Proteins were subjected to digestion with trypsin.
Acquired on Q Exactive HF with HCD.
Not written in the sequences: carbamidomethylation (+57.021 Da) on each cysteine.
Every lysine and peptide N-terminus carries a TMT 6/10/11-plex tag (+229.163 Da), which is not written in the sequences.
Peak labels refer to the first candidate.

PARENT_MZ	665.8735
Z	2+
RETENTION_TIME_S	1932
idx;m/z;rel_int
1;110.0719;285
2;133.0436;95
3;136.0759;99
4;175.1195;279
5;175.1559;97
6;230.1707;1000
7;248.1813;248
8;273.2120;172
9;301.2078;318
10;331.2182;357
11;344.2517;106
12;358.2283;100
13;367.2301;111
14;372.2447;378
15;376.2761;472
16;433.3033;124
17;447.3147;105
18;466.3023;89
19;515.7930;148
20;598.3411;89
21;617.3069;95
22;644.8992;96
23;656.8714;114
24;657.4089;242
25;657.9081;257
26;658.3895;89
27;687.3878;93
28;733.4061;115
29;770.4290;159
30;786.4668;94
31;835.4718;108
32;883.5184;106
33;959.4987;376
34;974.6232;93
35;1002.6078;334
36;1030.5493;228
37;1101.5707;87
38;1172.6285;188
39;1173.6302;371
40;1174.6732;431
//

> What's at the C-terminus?
Residue: arginine (R).

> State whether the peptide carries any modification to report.
Negative.

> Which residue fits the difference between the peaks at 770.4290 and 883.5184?
A difference of 113.0894 is observed; it matches leucine or isoleucine (L/I), residue mass 113.0841.

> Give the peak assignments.
y1 +R at 175.1195 | y6 at 733.4061 | y8 +PE at 959.4987 | y9 +A at 1030.5493 | b1 +A at 301.2078 | b2 +A at 372.2447 | b4 +PE at 598.3411 | b6 +AT at 770.4290 | b7 +L at 883.5184 | a1 at 273.2120 | a2 at 344.2517 | p-H2O 2+ at 656.8714 | immonium C(cam) at 133.0436 | tag ion at 230.1707

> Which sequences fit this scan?
1. AAPEATLCLR	firm